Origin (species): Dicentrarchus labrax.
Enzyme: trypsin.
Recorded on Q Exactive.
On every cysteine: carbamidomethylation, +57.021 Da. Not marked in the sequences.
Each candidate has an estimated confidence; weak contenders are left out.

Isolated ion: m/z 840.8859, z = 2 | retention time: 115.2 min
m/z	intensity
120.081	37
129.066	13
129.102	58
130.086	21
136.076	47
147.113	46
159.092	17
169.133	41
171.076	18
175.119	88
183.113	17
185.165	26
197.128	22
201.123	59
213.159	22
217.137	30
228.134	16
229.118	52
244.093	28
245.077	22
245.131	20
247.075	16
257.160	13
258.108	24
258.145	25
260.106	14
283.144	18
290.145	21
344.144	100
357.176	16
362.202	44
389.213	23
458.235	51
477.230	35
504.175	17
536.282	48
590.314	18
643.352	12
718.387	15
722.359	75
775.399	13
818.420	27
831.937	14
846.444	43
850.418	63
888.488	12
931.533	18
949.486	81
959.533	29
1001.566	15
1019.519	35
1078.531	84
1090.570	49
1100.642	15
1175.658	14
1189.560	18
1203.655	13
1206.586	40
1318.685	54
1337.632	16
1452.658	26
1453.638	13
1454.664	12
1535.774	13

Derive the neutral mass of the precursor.
The expression (m/z − 1.00728) × 2 evaluates to 1679.757 Da.

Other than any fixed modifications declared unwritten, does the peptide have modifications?
No, none to report.

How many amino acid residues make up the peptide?
The peptide has 13 residues.

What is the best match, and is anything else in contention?
VEDMQEVQWFVDR (confidence 0.99)

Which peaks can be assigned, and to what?
| m/z | ion |
|---|---|
| 344.144 | b3 |
| 175.119 | y1 |
| 1078.531 | y8 |
| 949.486 | y7 |
| 722.359 | y5 |
| 850.418 | y6 |
| 201.123 | a2 |
| 229.118 | b2 |
| 536.282 | y4 |
| 1206.586 | y9 |
| 120.081 | imm F |
| 1452.658 | y11 |
| 258.108 | int QE |
| 389.213 | y3 |
| 245.077 | int ED |
| 290.145 | y2 |
| 1189.560 | y9-NH3 |
| 159.092 | imm W |
| 504.175 | int EDMQ |
| 228.134 | int VQ |
| 1337.632 | y10 |
| 357.176 | int QEV |
| 247.075 | int DM |
| 260.106 | int MQ |

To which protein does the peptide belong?
Citramalyl-CoA lyase, mitochondrial (clybl, A0A8C4GLM9), residues 141 to 153.

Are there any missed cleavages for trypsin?
Missed cleavages: none.

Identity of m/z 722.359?
m/z 722.359 is labelled y5, which refers to the last 5 residues (WFVDR), charge 1+.

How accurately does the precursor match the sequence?
Using the theoretical m/z of 840.8880, one obtains an error of -2.4 ppm.